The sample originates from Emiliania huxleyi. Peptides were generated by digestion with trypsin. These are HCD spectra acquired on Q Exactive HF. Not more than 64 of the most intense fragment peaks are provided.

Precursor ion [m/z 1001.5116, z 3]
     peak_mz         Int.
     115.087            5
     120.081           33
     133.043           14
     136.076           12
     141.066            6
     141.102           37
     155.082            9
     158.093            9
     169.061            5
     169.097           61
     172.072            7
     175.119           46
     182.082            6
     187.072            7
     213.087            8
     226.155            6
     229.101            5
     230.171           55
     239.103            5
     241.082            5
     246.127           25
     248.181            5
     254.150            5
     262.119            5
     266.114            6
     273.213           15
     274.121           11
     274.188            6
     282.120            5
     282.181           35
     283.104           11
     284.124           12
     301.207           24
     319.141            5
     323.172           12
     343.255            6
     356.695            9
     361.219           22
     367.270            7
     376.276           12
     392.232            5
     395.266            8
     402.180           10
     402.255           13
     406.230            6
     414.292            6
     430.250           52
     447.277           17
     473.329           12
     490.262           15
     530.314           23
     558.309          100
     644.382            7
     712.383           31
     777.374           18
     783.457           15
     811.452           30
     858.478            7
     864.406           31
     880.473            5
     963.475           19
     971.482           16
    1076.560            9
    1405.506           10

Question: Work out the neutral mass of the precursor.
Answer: The m/z less the proton mass (1.00728), all multiplied by 3, is 3001.513 Da.

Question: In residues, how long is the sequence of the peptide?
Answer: Residues: 26.

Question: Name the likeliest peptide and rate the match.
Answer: [+229.1629]-AEQPGVC[+57.0215]LQGNFDPALLVSGTEESVR, probability 99%

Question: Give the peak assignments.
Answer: y1 +R (175.12); y2 +V (274.19); y3 +S (361.22); y4 +E (490.26); y7 +GTE (777.37); y8 +S (864.41); y9 +V (963.48); y10 +L (1076.56); b1 +[+229.1629]-A (301.21); b2 +E (430.25); b3 +Q (558.31); b5 +PG (712.38); b6 +V (811.45); b7 +C[+57.0215] (971.48); y1-NH3 (158.09); a1 (273.21); a2 (402.26); a3 (530.31); a6 (783.46); int PA-CO (141.10); int PG (155.08); int PA (169.10); int GN (172.07); int DP (213.09); int C[+57.0215]L-CO (246.13); int PGV (254.15); int NF (262.12); int C[+57.0215]L (274.12); int PAL (282.18); int DPA (284.12); int GNF (319.14); int PALL (395.27); int C[+57.0215]LQ (402.18); F immonium (120.08); C(cam) immonium (133.04); cleaved tag (230.17)

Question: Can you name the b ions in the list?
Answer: b1, b2, b3, b5, b6 and b7.

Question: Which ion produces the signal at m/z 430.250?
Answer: Ion: b2. m/z: 430.250. Corresponds to the first 2 residues (AE), charge 1+.

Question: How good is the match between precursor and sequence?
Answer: That is an error of +3.7 ppm, since the calculated m/z is 1001.5079.